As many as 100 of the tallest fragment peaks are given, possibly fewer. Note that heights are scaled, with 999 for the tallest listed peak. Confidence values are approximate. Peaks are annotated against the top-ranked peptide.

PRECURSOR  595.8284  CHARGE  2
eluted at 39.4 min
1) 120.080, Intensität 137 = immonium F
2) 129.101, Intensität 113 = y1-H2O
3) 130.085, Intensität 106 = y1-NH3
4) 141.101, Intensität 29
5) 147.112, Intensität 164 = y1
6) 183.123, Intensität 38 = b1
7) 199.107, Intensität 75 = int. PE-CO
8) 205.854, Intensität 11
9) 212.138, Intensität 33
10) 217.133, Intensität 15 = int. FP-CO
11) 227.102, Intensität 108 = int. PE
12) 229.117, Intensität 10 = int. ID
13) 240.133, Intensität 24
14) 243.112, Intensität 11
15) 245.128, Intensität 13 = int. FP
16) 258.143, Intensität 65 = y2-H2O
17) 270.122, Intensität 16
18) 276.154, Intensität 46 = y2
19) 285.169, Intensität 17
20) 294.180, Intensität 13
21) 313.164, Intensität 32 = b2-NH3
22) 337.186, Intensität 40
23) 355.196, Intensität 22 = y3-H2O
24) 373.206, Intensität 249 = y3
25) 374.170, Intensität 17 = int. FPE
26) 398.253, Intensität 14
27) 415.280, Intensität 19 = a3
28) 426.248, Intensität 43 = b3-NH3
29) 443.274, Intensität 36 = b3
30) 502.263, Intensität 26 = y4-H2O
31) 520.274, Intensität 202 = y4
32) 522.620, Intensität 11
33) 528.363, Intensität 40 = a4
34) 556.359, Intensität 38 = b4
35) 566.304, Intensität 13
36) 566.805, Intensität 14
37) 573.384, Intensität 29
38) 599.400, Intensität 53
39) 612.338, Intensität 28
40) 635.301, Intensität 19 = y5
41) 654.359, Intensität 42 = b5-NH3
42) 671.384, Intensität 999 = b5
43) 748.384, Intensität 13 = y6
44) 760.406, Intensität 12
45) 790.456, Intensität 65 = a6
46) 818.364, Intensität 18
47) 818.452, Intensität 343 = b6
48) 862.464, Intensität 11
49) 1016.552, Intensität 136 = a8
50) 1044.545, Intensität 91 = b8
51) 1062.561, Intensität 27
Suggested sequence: (+26.02)-RFLIDFPEK 0.90
Modifications: an acetaldehyde adduct on the N-terminus
Calculated monoisotopic mass: 1189.6495 Da
Precursor error: -6.1 ppm
Cleavages seen: 7 of 8
Neutral mass: 1189.642 Da
Stretches of unproven order: F2-L3

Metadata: Source organism: Flavobacterium johnsoniae UW101. The protease used was trypsin. Spectra were acquired on Orbitrap Fusion Lumos.